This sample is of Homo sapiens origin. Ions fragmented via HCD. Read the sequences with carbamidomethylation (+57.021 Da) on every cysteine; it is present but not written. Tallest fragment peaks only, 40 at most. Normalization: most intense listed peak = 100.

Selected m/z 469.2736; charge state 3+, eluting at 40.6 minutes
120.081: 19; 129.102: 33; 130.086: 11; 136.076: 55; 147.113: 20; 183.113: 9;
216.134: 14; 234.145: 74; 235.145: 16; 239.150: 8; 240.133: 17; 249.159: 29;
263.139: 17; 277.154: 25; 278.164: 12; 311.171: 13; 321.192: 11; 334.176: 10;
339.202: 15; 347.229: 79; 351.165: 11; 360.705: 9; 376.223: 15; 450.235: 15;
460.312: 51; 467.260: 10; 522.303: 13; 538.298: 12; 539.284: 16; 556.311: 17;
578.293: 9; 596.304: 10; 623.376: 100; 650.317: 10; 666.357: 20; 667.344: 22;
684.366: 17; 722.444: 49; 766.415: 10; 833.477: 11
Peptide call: QKVEAQVYILSK, probability 99%
PTMs: none
Molecular formula: C64H108N16O19
Precursor mass error: +0.9 ppm
Intensity explained: 87%
Bond coverage: 7 of 11
Measured neutral mass: 1404.799 Da
Order not fixed by the main ion series: Q1-A5
Peaks accounted for:
120.081	b2-H2O++
129.102	y1-H2O+
130.086	y1-NH3+
136.076	Imm-Y
147.113	y1+
216.134	y2-H2O+
234.145	y2+
235.145	int VY-CO
239.150	b2-H2O+
240.133	b2-NH3+
249.159	int YI-CO
263.139	int VY
277.154	int YI
334.176	b6-NH3++
339.202	b3-NH3+
347.229	y3+
376.223	int VYI
460.312	y4+
467.260	b4-H2O+
538.298	b5-H2O+
539.284	b5-NH3+
556.311	b5+
623.376	y5+
666.357	b6-H2O+
667.344	b6-NH3+
684.366	b6+
722.444	y6+
766.415	b7-NH3+
833.477	y7-NH3+